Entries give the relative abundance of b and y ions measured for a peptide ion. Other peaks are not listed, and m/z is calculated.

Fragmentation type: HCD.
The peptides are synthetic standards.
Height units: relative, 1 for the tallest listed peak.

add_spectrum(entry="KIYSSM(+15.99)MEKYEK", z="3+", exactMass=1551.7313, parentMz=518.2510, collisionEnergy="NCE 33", ions={147.113: (0.425, "y1"), 242.186: (0.097, "b2"), 276.155: (0.127, "y2"), 284.160: (0.032, "y4++"), 405.250: (0.037, "b3"), 414.202: (0.053, "y6++"), 439.219: (0.280, "y3"), 487.720: (0.084, "y7++"), 492.282: (0.033, "b4"), 531.236: (0.212, "y8++"), 567.314: (0.229, "y4"), 574.752: (0.398, "y9++"), 579.314: (0.098, "b5"), 656.283: (1.000, "y10++"), 696.356: (0.240, "y5"), 703.820: (0.091, "b11++"), 712.825: (0.414, "y11++"), 726.349: (0.077, "b6"), 827.397: (0.256, "y6"), 857.390: (0.018, "b7"), 974.432: (0.062, "y7"), 986.432: (0.057, "b8"), 1061.464: (0.107, "y8"), 1114.527: (0.014, "b9"), 1148.496: (0.175, "y9"), 1311.560: (0.015, "y10")})

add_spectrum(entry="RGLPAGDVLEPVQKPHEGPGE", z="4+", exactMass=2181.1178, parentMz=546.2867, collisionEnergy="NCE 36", ions={148.060: (0.035, "y1"), 205.082: (0.013, "y2"), 212.637: (0.162, "b4++"), 214.130: (0.018, "b2"), 248.156: (0.030, "b5++"), 276.666: (0.024, "b6++"), 302.135: (0.123, "y3"), 327.214: (0.756, "b3"), 334.180: (0.024, "b7++"), 359.156: (0.076, "y4"), 383.714: (0.010, "b8++"), 424.267: (0.013, "b4"), 488.199: (0.040, "y5"), 489.736: (0.027, "y9++"), 495.304: (0.198, "b5"), 539.270: (0.044, "y10++"), 552.325: (0.170, "b6"), 587.796: (0.528, "y11++"), 625.258: (0.071, "y6"), 652.318: (0.032, "y12++"), 667.352: (1.000, "b7"), 708.859: (0.052, "y13++"), 722.310: (0.356, "y7"), 758.394: (0.012, "y14++"), 766.421: (0.182, "b8"), 844.418: (0.007, "y16++"), 850.405: (0.122, "y8"), 879.505: (0.030, "b9"), 928.463: (0.006, "y18++"), 978.464: (0.097, "y9"), 1008.547: (0.008, "b10"), 1077.532: (0.053, "y10"), 1174.585: (0.208, "y11"), 1303.628: (0.019, "y12"), 1416.712: (0.005, "y13")})

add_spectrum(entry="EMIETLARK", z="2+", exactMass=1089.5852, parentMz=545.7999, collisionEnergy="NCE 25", ions={147.113: (0.104, "y1"), 261.090: (0.731, "b2"), 294.695: (0.019, "y5++"), 303.214: (0.078, "y2"), 359.216: (0.086, "y6++"), 374.174: (0.180, "b3"), 374.251: (0.215, "y3"), 415.758: (0.750, "y7++"), 472.747: (0.020, "b8++"), 481.279: (0.293, "y8++"), 487.335: (0.243, "y4"), 503.217: (0.072, "b4"), 588.383: (0.672, "y5"), 604.265: (0.034, "b5"), 717.425: (1.000, "y6"), 788.386: (0.009, "b7"), 830.509: (0.691, "y7"), 944.487: (0.112, "b8"), 961.550: (0.015, "y8")})